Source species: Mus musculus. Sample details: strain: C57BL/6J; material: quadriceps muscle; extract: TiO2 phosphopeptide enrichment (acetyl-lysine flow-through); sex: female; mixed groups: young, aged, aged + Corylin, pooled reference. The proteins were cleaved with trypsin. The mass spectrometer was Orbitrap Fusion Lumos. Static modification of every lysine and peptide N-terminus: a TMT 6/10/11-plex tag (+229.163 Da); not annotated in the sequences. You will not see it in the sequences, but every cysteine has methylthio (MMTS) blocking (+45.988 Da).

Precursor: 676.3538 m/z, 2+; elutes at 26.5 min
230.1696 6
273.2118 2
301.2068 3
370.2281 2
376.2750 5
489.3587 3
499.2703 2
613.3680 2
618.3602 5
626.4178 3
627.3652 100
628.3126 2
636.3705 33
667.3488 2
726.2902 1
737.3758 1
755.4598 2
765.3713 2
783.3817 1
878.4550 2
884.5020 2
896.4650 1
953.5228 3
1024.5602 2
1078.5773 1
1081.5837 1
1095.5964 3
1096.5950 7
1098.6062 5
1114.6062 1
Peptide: AS(+79.97)EEHLK, firm, 99%
Formula: C50[13C]8H97N12[15N]2O20P
Matched intensity: 68%
Order not fixed by the main ion series: none
Peaks accounted for: 230.17 whole tag; 273.21 a_1; 301.21 b_1; 370.23 b_2-H3PO4; 376.28 y_1; 489.36 y_2; 499.27 b_3-H3PO4; 626.42 y_3; 627.37 p-H3PO4²⁺; 628.31 b_4-H3PO4; 667.35 p-H2O²⁺; 726.29 b_4; 755.46 y_4; 765.37 b_5-H3PO4; 878.46 b_6-H3PO4; 884.50 y_5; 953.52 y_6-H3PO4